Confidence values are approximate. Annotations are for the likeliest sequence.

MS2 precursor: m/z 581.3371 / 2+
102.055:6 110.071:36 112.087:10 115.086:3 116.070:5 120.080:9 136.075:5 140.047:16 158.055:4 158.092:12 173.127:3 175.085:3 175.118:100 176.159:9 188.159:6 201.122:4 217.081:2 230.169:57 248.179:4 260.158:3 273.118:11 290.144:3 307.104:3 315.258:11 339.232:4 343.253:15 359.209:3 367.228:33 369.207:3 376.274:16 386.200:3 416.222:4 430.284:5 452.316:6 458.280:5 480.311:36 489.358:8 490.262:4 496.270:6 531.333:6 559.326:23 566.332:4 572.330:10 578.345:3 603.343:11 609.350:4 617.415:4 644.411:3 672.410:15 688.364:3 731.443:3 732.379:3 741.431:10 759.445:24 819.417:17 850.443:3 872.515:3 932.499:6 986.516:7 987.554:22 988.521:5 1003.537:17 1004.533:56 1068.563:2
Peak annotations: [(175.12, "y1"), (290.14, "y2"), (490.26, "y4"), (603.34, "y5"), (732.38, "y6"), (819.42, "y7"), (343.25, "b1"), (430.28, "b2"), (559.33, "b3"), (672.41, "b4"), (759.45, "b5"), (987.55, "b7"), (158.09, "y1-NH3"), (273.12, "y2-NH3"), (386.20, "y3-NH3"), (741.43, "b5-H2O"), (315.26, "a1"), (531.33, "a3"), (644.41, "a4"), (731.44, "a5"), (572.33, "prec-H2O^2"), (173.13, "int LS-CO"), (201.12, "int LS"), (217.08, "int SE"), (102.06, "imm. E"), (112.09, "imm. R-NH3"), (230.17, "intact tag")]
Rank 1: [TMT6plex]-LSELSIDR
Match probability: 0.99
Chemical formula: C47[13C]4H89N12[15N]O17 | Share of listed intensity explained: 53% | Cleavages seen: 7 of 7 | From protein: Nicalin (NEMVEDRAFT_v1g191831, A7SNU3) | Observed mass: 1160.660 Da | Residues whose order the peaks leave open: none

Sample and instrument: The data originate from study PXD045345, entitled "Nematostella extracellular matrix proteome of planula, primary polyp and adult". This sample is of Nematostella vectensis origin. Conditions of this sample: material: decellularized mesoglea (extracellular matrix). Protease used: trypsin. The instrument was Q Exactive.